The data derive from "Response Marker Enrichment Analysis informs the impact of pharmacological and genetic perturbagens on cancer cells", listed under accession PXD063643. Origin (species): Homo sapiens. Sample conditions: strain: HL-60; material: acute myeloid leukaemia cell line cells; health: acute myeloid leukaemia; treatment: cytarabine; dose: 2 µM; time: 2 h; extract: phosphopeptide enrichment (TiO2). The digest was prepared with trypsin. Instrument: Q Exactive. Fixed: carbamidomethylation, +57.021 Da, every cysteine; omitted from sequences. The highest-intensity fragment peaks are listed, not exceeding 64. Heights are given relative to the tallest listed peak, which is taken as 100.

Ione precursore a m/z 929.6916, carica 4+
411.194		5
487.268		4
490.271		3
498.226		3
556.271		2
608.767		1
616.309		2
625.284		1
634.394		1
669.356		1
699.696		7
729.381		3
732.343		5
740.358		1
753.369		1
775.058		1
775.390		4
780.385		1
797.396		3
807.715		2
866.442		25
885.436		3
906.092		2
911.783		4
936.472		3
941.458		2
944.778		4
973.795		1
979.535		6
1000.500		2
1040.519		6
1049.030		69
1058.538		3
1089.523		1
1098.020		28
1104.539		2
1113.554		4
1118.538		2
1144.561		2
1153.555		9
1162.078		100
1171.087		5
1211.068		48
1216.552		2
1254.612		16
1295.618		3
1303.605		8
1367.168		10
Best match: unassigned
Neutral mass: 3714.737 Da